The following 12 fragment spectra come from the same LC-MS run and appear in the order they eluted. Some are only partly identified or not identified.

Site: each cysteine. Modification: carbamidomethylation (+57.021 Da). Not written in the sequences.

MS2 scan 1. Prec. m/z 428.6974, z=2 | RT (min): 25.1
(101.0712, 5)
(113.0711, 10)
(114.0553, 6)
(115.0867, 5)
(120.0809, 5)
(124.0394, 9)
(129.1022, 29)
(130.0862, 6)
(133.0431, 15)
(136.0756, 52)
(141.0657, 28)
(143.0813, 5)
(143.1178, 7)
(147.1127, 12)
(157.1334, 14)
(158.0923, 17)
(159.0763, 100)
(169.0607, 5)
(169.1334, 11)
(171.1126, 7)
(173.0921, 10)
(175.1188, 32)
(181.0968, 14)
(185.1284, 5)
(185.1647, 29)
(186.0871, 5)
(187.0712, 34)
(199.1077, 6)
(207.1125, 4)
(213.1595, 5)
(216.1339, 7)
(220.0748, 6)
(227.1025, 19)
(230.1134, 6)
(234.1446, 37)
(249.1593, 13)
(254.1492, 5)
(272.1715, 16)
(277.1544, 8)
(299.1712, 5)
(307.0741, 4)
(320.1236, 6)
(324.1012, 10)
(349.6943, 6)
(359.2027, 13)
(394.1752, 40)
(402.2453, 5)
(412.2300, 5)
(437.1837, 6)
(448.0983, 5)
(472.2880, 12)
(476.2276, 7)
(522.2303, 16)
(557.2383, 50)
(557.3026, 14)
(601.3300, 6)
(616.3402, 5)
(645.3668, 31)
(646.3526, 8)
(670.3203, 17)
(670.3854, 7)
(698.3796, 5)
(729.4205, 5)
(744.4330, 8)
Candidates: {"DALYCSK": "90%"}
PTMs: only the fixed ones; Chemical formula: C36H57N9O13S; Calculated mass: 855.3797 Da; Precursor error: +0.7 ppm; Share of listed intensity explained: 51%; Bonds covered: 5 of 6; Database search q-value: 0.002; Observed mass: 855.380 Da
Assignments:
(101.0712, 5) ?
(113.0711, 10) ?
(114.0553, 6) ?
(115.0867, 5) ?
(120.0809, 5) ?
(124.0394, 9) ?
(129.1022, 29) y1-H2O
(130.0862, 6) y1-NH3
(133.0431, 15) imm. C(cam)
(136.0756, 52) imm. Y
(141.0657, 28) ?
(143.0813, 5) ?
(143.1178, 7) ?
(147.1127, 12) y1
(157.1334, 14) int. AL-CO
(158.0923, 17) ?
(159.0763, 100) a2
(169.0607, 5) b2-H2O
(169.1334, 11) ?
(171.1126, 7) ?
(173.0921, 10) ?
(175.1188, 32) ?
(181.0968, 14) ?
(185.1284, 5) int. AL
(185.1647, 29) ?
(186.0871, 5) ?
(187.0712, 34) b2
(199.1077, 6) ?
(207.1125, 4) ?
(213.1595, 5) ?
(216.1339, 7) y2-H2O
(220.0748, 6) ?
(227.1025, 19) ?
(230.1134, 6) ?
(234.1446, 37) y2
(249.1593, 13) int. LY-CO
(254.1492, 5) ?
(272.1715, 16) ?
(277.1544, 8) int. LY
(299.1712, 5) ?
(307.0741, 4) ?
(320.1236, 6) ?
(324.1012, 10) int. YC
(349.6943, 6) ?
(359.2027, 13) ?
(394.1752, 40) y3
(402.2453, 5) ?
(412.2300, 5) ?
(437.1837, 6) int. LYC
(448.0983, 5) ?
(472.2880, 12) ?
(476.2276, 7) ?
(522.2303, 16) ?
(557.2383, 50) y4
(557.3026, 14) ?
(601.3300, 6) ?
(616.3402, 5) ?
(645.3668, 31) ?
(646.3526, 8) ?
(670.3203, 17) y5
(670.3854, 7) ?
(698.3796, 5) ?
(729.4205, 5) ?
(744.4330, 8) ?

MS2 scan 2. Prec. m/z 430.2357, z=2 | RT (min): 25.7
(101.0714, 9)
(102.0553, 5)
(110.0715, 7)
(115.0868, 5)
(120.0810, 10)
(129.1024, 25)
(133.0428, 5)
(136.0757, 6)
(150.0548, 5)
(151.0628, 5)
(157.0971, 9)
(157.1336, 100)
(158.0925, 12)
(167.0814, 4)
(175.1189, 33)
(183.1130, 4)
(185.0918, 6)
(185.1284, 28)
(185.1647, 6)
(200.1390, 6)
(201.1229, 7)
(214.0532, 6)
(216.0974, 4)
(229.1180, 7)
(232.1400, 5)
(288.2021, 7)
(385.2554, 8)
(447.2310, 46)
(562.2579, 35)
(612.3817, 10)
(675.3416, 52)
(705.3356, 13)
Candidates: {"AILDSQGR": "90%"}
PTMs: none; Chemical formula: C35H62N12O13; Calculated mass: 858.4559 Da; Precursor error: +1.1 ppm; Share of listed intensity explained: 69%; Bonds covered: 5 of 7; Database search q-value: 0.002; Source protein: DUF4330 domain-containing protein (Synpcc7942_1932, Q31LV7); Observed mass: 858.457 Da
Assignments:
(101.0714, 9) imm. Q
(102.0553, 5) ?
(110.0715, 7) ?
(115.0868, 5) ?
(120.0810, 10) ?
(129.1024, 25) ?
(133.0428, 5) ?
(136.0757, 6) ?
(150.0548, 5) ?
(151.0628, 5) ?
(157.0971, 9) ?
(157.1336, 100) a2
(158.0925, 12) y1-NH3
(167.0814, 4) ?
(175.1189, 33) y1
(183.1130, 4) ?
(185.0918, 6) ?
(185.1284, 28) b2
(185.1647, 6) ?
(200.1390, 6) ?
(201.1229, 7) int. LD-CO
(214.0532, 6) ?
(216.0974, 4) int. SQ
(229.1180, 7) int. LD
(232.1400, 5) y2
(288.2021, 7) ?
(385.2554, 8) ?
(447.2310, 46) y4
(562.2579, 35) y5
(612.3817, 10) ?
(675.3416, 52) y6
(705.3356, 13) ?

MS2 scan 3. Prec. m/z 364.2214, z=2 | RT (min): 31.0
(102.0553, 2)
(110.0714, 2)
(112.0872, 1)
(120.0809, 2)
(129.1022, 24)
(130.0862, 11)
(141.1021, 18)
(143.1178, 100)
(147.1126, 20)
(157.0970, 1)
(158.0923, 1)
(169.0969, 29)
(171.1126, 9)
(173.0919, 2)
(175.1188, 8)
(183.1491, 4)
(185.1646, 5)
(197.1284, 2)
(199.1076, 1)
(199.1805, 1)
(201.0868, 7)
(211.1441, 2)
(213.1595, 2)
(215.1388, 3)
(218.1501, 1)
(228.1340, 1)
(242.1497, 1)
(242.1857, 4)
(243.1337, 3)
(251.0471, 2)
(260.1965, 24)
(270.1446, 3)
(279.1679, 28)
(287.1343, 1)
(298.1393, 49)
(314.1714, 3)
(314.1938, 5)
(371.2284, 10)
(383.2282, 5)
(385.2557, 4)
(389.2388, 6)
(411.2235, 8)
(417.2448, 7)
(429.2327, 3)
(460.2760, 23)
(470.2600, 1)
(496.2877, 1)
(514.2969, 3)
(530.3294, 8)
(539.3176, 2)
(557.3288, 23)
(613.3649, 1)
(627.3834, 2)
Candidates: {"APVAELK": "80%", "other": "20%"}
Observed mass: 726.428 Da
Assignments:
(102.0553, 2) imm. E
(110.0714, 2) ?
(112.0872, 1) ?
(120.0809, 2) ?
(129.1022, 24) y1-H2O
(130.0862, 11) y1-NH3
(141.1021, 18) a2
(143.1178, 100) ?
(147.1126, 20) y1
(157.0970, 1) ?
(158.0923, 1) ?
(169.0969, 29) b2
(171.1126, 9) ?
(173.0919, 2) ?
(175.1188, 8) ?
(183.1491, 4) ?
(185.1646, 5) ?
(197.1284, 2) ?
(199.1076, 1) ?
(199.1805, 1) ?
(201.0868, 7) ?
(211.1441, 2) ?
(213.1595, 2) ?
(215.1388, 3) ?
(218.1501, 1) ?
(228.1340, 1) ?
(242.1497, 1) ?
(242.1857, 4) y2-H2O
(243.1337, 3) ?
(251.0471, 2) ?
(260.1965, 24) y2
(270.1446, 3) ?
(279.1679, 28) ?
(287.1343, 1) ?
(298.1393, 49) ?
(314.1714, 3) int. AEL
(314.1938, 5) ?
(371.2284, 10) y3-H2O
(383.2282, 5) ?
(385.2557, 4) ?
(389.2388, 6) y3
(411.2235, 8) ?
(417.2448, 7) ?
(429.2327, 3) ?
(460.2760, 23) y4
(470.2600, 1) ?
(496.2877, 1) ?
(514.2969, 3) ?
(530.3294, 8) ?
(539.3176, 2) ?
(557.3288, 23) ?
(613.3649, 1) ?
(627.3834, 2) ?

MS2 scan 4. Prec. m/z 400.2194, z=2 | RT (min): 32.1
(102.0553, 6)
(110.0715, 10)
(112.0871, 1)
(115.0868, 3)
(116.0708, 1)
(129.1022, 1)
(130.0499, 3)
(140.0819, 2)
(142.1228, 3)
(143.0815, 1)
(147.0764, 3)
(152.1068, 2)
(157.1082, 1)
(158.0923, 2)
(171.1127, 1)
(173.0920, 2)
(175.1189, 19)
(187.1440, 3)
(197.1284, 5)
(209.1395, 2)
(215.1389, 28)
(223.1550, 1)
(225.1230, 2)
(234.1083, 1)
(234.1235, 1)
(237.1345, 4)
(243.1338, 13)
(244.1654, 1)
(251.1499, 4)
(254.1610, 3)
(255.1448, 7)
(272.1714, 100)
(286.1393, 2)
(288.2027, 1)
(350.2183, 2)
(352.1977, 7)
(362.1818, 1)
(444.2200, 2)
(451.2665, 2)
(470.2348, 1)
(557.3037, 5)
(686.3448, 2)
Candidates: unassigned
Observed mass: 798.424 Da

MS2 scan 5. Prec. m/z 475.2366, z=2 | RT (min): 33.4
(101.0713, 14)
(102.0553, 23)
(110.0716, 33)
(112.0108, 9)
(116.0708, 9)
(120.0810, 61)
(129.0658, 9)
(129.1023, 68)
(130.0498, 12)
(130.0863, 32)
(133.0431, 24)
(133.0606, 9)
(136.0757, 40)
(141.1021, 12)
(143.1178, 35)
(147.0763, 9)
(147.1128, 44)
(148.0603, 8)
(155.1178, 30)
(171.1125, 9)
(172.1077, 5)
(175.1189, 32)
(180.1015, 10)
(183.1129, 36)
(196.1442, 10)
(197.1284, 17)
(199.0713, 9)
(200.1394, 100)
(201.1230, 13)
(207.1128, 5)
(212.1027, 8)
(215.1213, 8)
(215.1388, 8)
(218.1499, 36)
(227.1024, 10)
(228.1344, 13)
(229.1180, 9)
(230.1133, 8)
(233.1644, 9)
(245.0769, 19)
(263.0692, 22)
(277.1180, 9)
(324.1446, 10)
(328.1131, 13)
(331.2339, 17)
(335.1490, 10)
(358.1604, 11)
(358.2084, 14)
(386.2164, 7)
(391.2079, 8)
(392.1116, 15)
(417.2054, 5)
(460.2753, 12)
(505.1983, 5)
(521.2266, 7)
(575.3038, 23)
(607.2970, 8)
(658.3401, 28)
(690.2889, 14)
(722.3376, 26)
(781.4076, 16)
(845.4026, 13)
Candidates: {"NLM(ox)DELAK": "95%"}
PTMs: oxidation on M3; Chemical formula: C39H68N10O15S; Calculated mass: 948.4586 Da; Precursor error: +0.0 ppm; Share of listed intensity explained: 41%; Bonds covered: 6 of 7; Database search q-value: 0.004; Source protein: Signal recognition particle receptor FtsY (ftsY, Q31KB7); Observed mass: 948.459 Da
Assignments:
(101.0713, 14) ?
(102.0553, 23) imm. E
(110.0716, 33) ?
(112.0108, 9) ?
(116.0708, 9) ?
(120.0810, 61) ?
(129.0658, 9) ?
(129.1023, 68) y1-H2O
(130.0498, 12) ?
(130.0863, 32) y1-NH3
(133.0431, 24) ?
(133.0606, 9) ?
(136.0757, 40) ?
(141.1021, 12) ?
(143.1178, 35) ?
(147.0763, 9) ?
(147.1128, 44) y1
(148.0603, 8) ?
(155.1178, 30) ?
(171.1125, 9) ?
(172.1077, 5) ?
(175.1189, 32) ?
(180.1015, 10) ?
(183.1129, 36) ?
(196.1442, 10) ?
(197.1284, 17) ?
(199.0713, 9) ?
(200.1394, 100) a2
(201.1230, 13) y2-NH3
(207.1128, 5) ?
(212.1027, 8) ?
(215.1213, 8) ?
(215.1388, 8) ?
(218.1499, 36) y2
(227.1024, 10) ?
(228.1344, 13) b2
(229.1180, 9) ?
(230.1133, 8) ?
(233.1644, 9) ?
(245.0769, 19) ?
(263.0692, 22) ?
(277.1180, 9) ?
(324.1446, 10) ?
(328.1131, 13) ?
(331.2339, 17) y3
(335.1490, 10) ?
(358.1604, 11) int. DEL
(358.2084, 14) ?
(386.2164, 7) ?
(391.2079, 8) ?
(392.1116, 15) int. M(ox)DE
(417.2054, 5) ?
(460.2753, 12) y4
(505.1983, 5) int. LM(ox)DE
(521.2266, 7) ?
(575.3038, 23) y5
(607.2970, 8) ?
(658.3401, 28) y6-CH4SO
(690.2889, 14) ?
(722.3376, 26) y6
(781.4076, 16) ?
(845.4026, 13) ?

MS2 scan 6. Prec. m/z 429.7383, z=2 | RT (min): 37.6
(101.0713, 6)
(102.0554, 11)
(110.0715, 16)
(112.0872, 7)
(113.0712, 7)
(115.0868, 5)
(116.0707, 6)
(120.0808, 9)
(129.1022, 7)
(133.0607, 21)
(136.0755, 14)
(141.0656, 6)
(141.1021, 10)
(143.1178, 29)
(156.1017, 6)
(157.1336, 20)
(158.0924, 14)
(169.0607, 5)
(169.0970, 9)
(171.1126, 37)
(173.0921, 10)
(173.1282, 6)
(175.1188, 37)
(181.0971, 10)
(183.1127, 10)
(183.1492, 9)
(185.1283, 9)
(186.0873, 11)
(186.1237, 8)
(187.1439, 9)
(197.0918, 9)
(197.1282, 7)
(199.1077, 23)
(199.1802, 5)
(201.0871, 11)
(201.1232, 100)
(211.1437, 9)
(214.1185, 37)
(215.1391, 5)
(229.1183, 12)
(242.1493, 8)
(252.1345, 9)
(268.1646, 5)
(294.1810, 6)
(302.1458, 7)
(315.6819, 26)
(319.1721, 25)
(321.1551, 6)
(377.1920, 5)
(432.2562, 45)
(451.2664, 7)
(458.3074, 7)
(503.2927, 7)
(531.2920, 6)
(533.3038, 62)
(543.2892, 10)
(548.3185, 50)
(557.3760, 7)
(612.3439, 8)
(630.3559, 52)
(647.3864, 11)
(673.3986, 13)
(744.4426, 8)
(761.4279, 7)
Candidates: {"DLPTISGR": "90%"}
PTMs: none; Chemical formula: C36H63N11O13; Calculated mass: 857.4607 Da; Precursor error: +1.6 ppm; Share of listed intensity explained: 40%; Bonds covered: 5 of 7; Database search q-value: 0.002; Observed mass: 857.462 Da
Assignments:
(101.0713, 6) ?
(102.0554, 11) ?
(110.0715, 16) ?
(112.0872, 7) imm. R-NH3
(113.0712, 7) ?
(115.0868, 5) ?
(116.0707, 6) ?
(120.0808, 9) ?
(129.1022, 7) ?
(133.0607, 21) ?
(136.0755, 14) ?
(141.0656, 6) ?
(141.1021, 10) ?
(143.1178, 29) ?
(156.1017, 6) ?
(157.1336, 20) ?
(158.0924, 14) y1-NH3
(169.0607, 5) ?
(169.0970, 9) ?
(171.1126, 37) ?
(173.0921, 10) ?
(173.1282, 6) ?
(175.1188, 37) y1
(181.0971, 10) ?
(183.1127, 10) ?
(183.1492, 9) ?
(185.1283, 9) ?
(186.0873, 11) ?
(186.1237, 8) ?
(187.1439, 9) ?
(197.0918, 9) ?
(197.1282, 7) ?
(199.1077, 23) ?
(199.1802, 5) ?
(201.0871, 11) ?
(201.1232, 100) a2
(211.1437, 9) ?
(214.1185, 37) ?
(215.1391, 5) ?
(229.1183, 12) b2
(242.1493, 8) ?
(252.1345, 9) ?
(268.1646, 5) ?
(294.1810, 6) ?
(302.1458, 7) y3-NH3
(315.6819, 26) y6²⁺
(319.1721, 25) y3
(321.1551, 6) ?
(377.1920, 5) ?
(432.2562, 45) y4
(451.2664, 7) ?
(458.3074, 7) ?
(503.2927, 7) ?
(531.2920, 6) ?
(533.3038, 62) y5
(543.2892, 10) ?
(548.3185, 50) ?
(557.3760, 7) ?
(612.3439, 8) y6-H2O
(630.3559, 52) y6
(647.3864, 11) ?
(673.3986, 13) ?
(744.4426, 8) ?
(761.4279, 7) ?

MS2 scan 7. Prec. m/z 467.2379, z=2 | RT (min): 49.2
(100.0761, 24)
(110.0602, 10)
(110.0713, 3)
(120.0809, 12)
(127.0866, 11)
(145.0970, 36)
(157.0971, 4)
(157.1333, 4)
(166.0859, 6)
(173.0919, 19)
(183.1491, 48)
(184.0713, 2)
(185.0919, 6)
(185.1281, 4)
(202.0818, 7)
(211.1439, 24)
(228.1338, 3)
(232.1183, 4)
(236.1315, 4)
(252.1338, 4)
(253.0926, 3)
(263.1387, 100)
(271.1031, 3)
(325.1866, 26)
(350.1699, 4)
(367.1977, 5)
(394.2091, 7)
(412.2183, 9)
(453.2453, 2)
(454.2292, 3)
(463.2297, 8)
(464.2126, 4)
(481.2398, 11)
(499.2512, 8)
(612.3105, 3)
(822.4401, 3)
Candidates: no reliable match
Observed mass: 932.461 Da

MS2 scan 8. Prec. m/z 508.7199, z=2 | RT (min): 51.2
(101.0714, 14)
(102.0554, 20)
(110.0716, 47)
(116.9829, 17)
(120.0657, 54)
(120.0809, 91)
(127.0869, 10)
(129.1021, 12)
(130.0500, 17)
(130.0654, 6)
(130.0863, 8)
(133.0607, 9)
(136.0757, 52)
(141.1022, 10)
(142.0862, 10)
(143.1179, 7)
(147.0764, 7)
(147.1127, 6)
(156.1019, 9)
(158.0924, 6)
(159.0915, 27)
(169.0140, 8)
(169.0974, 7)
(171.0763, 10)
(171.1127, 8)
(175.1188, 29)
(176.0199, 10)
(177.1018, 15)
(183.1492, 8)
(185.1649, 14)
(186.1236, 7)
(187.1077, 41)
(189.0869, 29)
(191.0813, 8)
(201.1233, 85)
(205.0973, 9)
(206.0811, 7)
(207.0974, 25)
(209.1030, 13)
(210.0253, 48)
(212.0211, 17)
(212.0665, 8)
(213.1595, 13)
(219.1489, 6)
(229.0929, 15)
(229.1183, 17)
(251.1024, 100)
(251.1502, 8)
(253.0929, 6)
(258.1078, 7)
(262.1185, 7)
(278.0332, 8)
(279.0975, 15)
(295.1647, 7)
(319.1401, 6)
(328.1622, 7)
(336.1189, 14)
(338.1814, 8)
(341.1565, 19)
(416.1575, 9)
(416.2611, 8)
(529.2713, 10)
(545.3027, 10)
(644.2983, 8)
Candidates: no confident match
Observed mass: 1015.425 Da

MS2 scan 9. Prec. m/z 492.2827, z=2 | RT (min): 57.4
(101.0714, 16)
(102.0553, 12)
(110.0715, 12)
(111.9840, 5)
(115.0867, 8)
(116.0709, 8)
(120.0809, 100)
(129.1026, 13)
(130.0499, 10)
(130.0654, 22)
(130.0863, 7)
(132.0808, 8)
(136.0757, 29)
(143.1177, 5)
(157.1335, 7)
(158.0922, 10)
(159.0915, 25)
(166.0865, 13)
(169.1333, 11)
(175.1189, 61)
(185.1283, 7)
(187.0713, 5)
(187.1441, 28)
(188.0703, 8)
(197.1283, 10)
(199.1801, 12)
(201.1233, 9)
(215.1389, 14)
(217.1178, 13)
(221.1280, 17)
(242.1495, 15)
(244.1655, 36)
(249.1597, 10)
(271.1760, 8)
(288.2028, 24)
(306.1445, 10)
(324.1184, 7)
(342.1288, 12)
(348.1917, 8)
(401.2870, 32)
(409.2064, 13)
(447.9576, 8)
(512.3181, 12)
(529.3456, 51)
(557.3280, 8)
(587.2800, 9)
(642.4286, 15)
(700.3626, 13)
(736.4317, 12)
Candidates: unknown
Observed mass: 982.551 Da

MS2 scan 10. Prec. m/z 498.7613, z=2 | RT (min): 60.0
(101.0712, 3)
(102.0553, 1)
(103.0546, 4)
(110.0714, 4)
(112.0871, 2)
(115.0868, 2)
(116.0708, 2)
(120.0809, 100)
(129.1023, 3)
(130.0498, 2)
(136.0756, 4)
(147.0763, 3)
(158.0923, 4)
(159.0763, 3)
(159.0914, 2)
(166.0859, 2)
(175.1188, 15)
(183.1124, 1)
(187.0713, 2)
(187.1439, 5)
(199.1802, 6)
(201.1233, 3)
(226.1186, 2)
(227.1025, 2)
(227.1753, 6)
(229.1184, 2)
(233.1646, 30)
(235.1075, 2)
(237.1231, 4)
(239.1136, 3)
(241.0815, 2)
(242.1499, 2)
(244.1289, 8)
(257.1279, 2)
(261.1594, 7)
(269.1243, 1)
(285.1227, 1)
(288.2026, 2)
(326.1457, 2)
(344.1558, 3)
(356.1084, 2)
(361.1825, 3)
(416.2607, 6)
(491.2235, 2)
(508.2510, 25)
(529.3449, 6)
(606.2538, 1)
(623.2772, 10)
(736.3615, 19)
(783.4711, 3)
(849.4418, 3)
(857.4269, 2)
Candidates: {"FLLDFGER": "98%"}
PTMs: none; Chemical formula: C47H69N11O13; Calculated mass: 995.5076 Da; Precursor error: +0.4 ppm; Share of listed intensity explained: 74%; Bonds covered: 6 of 7; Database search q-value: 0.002; Observed mass: 995.508 Da
Assignments:
(101.0712, 3) ?
(102.0553, 1) imm. E
(103.0546, 4) ?
(110.0714, 4) ?
(112.0871, 2) imm. R-NH3
(115.0868, 2) ?
(116.0708, 2) ?
(120.0809, 100) imm. F
(129.1023, 3) ?
(130.0498, 2) ?
(136.0756, 4) ?
(147.0763, 3) ?
(158.0923, 4) y1-NH3
(159.0763, 3) int. GE-CO
(159.0914, 2) ?
(166.0859, 2) ?
(175.1188, 15) y1
(183.1124, 1) ?
(187.0713, 2) int. GE
(187.1439, 5) ?
(199.1802, 6) int. LL-CO
(201.1233, 3) int. LD-CO
(226.1186, 2) ?
(227.1025, 2) ?
(227.1753, 6) int. LL
(229.1184, 2) int. LD
(233.1646, 30) a2
(235.1075, 2) ?
(237.1231, 4) ?
(239.1136, 3) ?
(241.0815, 2) ?
(242.1499, 2) ?
(244.1289, 8) ?
(257.1279, 2) ?
(261.1594, 7) b2
(269.1243, 1) ?
(285.1227, 1) ?
(288.2026, 2) ?
(326.1457, 2) ?
(344.1558, 3) y3-NH3
(356.1084, 2) ?
(361.1825, 3) y3
(416.2607, 6) ?
(491.2235, 2) y4-NH3
(508.2510, 25) y4
(529.3449, 6) ?
(606.2538, 1) y5-NH3
(623.2772, 10) y5
(736.3615, 19) y6
(783.4711, 3) ?
(849.4418, 3) y7
(857.4269, 2) ?

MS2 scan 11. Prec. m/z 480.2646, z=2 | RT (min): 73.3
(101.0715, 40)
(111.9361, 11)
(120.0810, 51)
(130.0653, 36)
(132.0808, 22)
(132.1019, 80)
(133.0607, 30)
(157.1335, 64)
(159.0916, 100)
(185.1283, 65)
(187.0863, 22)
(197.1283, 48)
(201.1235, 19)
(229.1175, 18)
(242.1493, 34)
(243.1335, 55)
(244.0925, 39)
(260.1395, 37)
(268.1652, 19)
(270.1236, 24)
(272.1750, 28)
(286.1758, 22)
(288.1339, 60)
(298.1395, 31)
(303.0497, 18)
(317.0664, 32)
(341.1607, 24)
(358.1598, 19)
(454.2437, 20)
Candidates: unknown
Observed mass: 958.515 Da

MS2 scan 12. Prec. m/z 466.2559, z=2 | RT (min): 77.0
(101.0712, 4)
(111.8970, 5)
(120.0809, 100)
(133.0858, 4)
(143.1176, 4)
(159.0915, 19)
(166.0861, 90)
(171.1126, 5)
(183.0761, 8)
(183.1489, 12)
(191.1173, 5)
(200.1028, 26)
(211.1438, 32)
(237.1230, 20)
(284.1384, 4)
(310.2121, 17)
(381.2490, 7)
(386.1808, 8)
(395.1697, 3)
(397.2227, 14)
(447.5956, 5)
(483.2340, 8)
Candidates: none found
Observed mass: 930.497 Da

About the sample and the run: Material from Synechococcus elongatus PCC 7942 = FACHB-805 was analysed. The study examines how thylakoid membranes and photosynthetic complexes are formed in the cyanobacterium Synechococcus elongatus PCC 7942. Thylakoid biogenesis was modulated by light: cultures were grown 14 days under growth light or high light, then the high-light culture was moved to low light for 5 days. Thylakoid membrane proteomes were compared across these stages by label-free quantification. Sample conditions: strain: PCC 7942; material: isolated thylakoid membranes; genotype: wild type; medium: BG11; treatment: growth light (40 µmol photons m-2 s-1); time: 14 days. Protease: trypsin. What were the spectra measured on? Q Exactive.